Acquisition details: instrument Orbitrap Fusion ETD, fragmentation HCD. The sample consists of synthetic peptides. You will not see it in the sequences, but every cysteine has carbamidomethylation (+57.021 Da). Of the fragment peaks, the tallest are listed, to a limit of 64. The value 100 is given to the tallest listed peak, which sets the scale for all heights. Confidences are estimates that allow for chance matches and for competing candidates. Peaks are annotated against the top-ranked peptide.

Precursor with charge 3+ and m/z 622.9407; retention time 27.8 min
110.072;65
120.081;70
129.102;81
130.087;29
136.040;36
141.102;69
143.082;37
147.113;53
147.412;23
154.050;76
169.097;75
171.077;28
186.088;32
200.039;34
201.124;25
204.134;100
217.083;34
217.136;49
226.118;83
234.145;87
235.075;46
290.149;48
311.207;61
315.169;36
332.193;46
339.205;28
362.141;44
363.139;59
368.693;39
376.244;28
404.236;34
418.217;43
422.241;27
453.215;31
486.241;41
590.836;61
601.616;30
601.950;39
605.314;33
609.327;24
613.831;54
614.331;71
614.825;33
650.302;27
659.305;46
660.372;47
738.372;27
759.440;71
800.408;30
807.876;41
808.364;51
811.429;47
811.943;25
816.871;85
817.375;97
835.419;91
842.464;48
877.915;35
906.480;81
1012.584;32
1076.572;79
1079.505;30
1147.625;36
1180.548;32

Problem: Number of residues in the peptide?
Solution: Number of residues: 16.

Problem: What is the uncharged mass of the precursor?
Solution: First m/z − 1.00728, then × 3: 1865.800 Da.

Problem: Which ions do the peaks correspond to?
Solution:
ion	m/z
imm H	110.072
imm F	120.081
y1-H2O+	129.102
y1-NH3+	130.087
y1+	147.113
b2-CH4SO+	171.077
y2+	234.145
b2+	235.075
y7++	418.217
internal-SEVH	453.215
prec-CH4SO+++	601.616
prec-CH4SO+++ 13C	601.950
y5+	609.327
y11-H2O++	650.302
y11++	659.305
y6+	738.372
y14-H2O++	807.876
y14-H2O++ 13C	808.364
y14++	816.871
y14++ 13C	817.375
y7+	835.419
y9+	1079.505
y10+	1180.548

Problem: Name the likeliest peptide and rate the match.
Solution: SM[+15.9949]SEVHTDEPEDFISK, probability 0.99